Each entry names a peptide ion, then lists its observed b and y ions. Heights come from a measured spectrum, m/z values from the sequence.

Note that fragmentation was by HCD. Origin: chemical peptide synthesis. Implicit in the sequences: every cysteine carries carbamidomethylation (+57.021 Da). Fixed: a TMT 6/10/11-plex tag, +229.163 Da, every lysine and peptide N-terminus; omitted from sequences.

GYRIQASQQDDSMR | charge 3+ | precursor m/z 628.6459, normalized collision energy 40
175.119   87% <y_1>
287.192   8% <b_1>
303.682   19% <b_3(2+)>
306.159   8% <y_2>
360.224   3% <b_4(2+)>
393.191   100% <y_3>
424.253   9% <b_5(2+)>
450.255   17% <b_2>
459.772   9% <b_6(2+)>
503.288   15% <b_7(2+)>
508.218   49% <y_4>
567.317   26% <b_8(2+)>
631.346   12% <b_9(2+)>
688.860   37% <b_10(2+)>
719.440   6% <b_4>
746.373   68% <b_11(2+)>
751.304   14% <y_6>
789.889   10% <b_12(2+)>
855.409   9% <b_13(2+)>
879.362   9% <y_7>
966.395   17% <y_8>
1005.568   2% <b_7>
1037.432   15% <y_9>
1165.490   7% <y_10>
1278.574   3% <y_11>

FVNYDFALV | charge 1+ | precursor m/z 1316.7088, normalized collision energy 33
377.239   47% <b_1>
476.307   35% <b_2>
590.350   42% <b_3>
753.413   18% <b_4>
868.440   100% <b_5>
1015.509   41% <b_6>
1086.546   44% <b_7>
1199.630   16% <b_8>

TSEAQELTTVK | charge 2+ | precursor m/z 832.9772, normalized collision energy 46
331.218   44% <b_1>
376.276   60% <y_1>
418.250   38% <b_2>
475.344   20% <y_2>
547.292   100% <b_3>
576.392   16% <y_3>
618.330   54% <b_4>
677.440   14% <y_4>
746.388   54% <b_5>
790.524   4% <y_5>
875.431   53% <b_6>
919.566   3% <y_6>
988.515   12% <b_7>
1089.562   3% <b_8>

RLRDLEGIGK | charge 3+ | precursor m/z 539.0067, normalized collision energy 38
193.639   2% <b_1(2+)>
328.232   34% <b_3(2+)>
376.276   33% <y_1>
385.745   84% <b_4(2+)>
433.297   100% <y_2>
442.287   10% <b_5(2+)>
506.809   56% <b_6(2+)>
535.319   25% <b_7(2+)>
546.381   21% <y_3>
558.832   7% <y_8(2+)>
591.861   7% <b_8(2+)>
603.403   74% <y_4>
615.374   26% <y_9(2+)>
620.372   7% <b_9(2+)>
732.445   15% <y_5>
770.483   7% <b_4>
845.529   54% <y_6>
960.556   13% <y_7>

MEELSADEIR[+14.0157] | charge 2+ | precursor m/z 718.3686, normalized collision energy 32
189.135   58% <y_1>
302.219   100% <y_2>
361.211   25% <b_1>
431.261   61% <y_3>
490.253   21% <b_2>
546.288   3% <y_4>
617.325   4% <y_5>
619.296   26% <b_3>
704.357   14% <y_6>
732.380   23% <b_4>
817.441   12% <y_7>
819.412   14% <b_5>
890.449   7% <b_6>
946.484   12% <y_8>
1005.476   48% <b_7>
1075.527   16% <y_9>
1134.519   52% <b_8>
1247.603   11% <b_9>

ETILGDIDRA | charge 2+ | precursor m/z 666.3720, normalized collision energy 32
246.156   48% <y_2>
359.213   24% <b_1>
361.183   3% <y_3>
460.260   19% <b_2>
474.267   70% <y_4>
573.345   32% <b_3>
621.848   17% <b_9(2+)>
646.315   11% <y_6>
686.429   24% <b_4>
743.450   8% <b_5>
759.400   12% <y_7>
858.477   100% <b_6>
872.484   7% <y_8>
971.561   9% <b_7>
973.531   23% <y_9>
1086.588   38% <b_8>

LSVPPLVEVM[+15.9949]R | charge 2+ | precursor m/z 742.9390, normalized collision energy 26
175.119   11% <y_1>
343.254   37% <b_1>
421.223   13% <y_3>
430.286   25% <b_2>
478.765   4% <y_8(2+)>
529.355   100% <b_3>
550.265   1% <y_4>
626.407   3% <b_4>
649.334   1% <y_5>
836.544   4% <b_6>
859.471   3% <y_7>
935.613   5% <b_7>
956.523   52% <y_8>
1055.592   4% <y_9>
1064.655   10% <b_8>
1142.624   14% <y_10>
1163.724   4% <b_9>
1310.759   3% <b_10>